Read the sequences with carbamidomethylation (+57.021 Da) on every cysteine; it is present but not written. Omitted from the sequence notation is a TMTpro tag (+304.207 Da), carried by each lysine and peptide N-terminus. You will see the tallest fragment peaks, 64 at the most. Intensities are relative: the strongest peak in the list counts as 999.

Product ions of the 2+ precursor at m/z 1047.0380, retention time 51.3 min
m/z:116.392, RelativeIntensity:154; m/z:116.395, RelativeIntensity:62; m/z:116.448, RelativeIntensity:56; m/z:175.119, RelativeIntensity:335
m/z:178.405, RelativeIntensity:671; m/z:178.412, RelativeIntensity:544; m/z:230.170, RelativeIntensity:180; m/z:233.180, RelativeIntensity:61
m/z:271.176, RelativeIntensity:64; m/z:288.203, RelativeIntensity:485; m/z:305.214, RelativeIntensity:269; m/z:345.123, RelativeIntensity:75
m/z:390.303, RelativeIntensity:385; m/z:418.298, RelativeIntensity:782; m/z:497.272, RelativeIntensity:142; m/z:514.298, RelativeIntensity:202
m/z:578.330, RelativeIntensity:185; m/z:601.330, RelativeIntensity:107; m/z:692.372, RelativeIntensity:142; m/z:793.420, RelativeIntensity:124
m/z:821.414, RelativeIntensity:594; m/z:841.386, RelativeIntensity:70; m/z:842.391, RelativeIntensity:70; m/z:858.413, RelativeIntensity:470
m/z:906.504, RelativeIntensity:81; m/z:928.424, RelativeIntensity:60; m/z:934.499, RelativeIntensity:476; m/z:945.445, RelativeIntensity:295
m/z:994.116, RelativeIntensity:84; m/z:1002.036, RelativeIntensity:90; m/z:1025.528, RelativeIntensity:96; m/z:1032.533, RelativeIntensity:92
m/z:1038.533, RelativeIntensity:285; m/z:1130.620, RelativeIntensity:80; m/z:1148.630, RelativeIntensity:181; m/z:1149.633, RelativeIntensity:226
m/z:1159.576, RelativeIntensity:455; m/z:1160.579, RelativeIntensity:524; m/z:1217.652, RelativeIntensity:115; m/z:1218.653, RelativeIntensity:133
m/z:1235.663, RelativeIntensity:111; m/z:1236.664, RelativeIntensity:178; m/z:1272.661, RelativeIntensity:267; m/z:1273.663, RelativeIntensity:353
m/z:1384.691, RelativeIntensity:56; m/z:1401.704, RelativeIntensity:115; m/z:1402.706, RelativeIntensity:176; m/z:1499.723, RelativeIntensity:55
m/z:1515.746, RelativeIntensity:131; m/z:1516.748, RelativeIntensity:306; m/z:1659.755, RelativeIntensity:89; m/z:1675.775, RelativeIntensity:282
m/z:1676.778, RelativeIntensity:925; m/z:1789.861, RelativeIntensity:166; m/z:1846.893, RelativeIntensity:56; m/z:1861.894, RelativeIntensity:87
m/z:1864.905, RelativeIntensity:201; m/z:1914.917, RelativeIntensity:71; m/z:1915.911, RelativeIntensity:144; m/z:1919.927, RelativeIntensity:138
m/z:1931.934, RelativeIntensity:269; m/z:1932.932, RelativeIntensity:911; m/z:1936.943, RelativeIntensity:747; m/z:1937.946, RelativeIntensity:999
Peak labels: 175.119 -> y1 +R; 288.203 -> y2 +I; 514.298 -> y4 +PE; 601.330 -> y5 +S; 858.413 -> y7 +PC; 945.445 -> y8 +S; 1159.576 -> y10 +LT; 1272.661 -> y11 +I; 1401.704 -> y12 +E; 1515.746 -> y13 +N; 1675.775 -> y14 +C; 418.298 -> b1 +I; 578.330 -> b2 +C; 692.372 -> b3 +N; 821.414 -> b4 +E; 934.499 -> b5 +I; 1148.630 -> b7 +LT; 1235.663 -> b8 +S; 271.176 -> y2-NH3; 497.272 -> y4-NH3; 841.386 -> y7-NH3; 928.424 -> y8-NH3; 1130.620 -> b7-H2O; 1217.652 -> b8-H2O; 390.303 -> a1; 793.420 -> a4; 906.504 -> a5; 1038.533 -> precursor-NH3^2; 345.123 -> SPC internal; 305.214 -> intact tag; 842.391 -> y7-NH3 M+1; 1149.633 -> b7 M+1; 1160.579 -> y10 M+1; 1218.653 -> b8-H2O M+1; 1273.663 -> y11 M+1; 1402.706 -> y12 M+1
Best hit: ICNEILTSPCSPEIR, 99%
Modifications: only the fixed ones
Formula: C82[13C]7H150N22[15N]2O29S2
Calculated mass: 2092.0618 Da
Error: -0.1 ppm
Intensity explained: 54%
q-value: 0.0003
Protein: Condensin complex subunit 3 (NCAPG, Q9BPX3)
Protein positions: 834-848
Neutral mass: 2092.061 Da
Order not fixed by the main ion series: L6-T7, P9-C10, P12-E13

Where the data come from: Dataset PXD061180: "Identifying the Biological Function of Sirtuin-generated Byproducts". Source organism: Homo sapiens. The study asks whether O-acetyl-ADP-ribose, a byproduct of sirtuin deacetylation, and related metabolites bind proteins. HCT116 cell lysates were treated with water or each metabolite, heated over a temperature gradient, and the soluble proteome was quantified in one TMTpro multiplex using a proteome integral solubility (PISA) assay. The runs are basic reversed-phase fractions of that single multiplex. Experimental condition: strain: HCT116; material: cell lysate; extract: soluble fraction after 48-58 °C heat gradient; multiplexed treatments: water control, O-acetyl-ADP-ribose, ADP-ribose, nicotinamide, NAD, AMP (1 mM each). The enzyme used for digestion was trypsin. The fragmentation method was HCD, and the measurements were made on Orbitrap Fusion Lumos.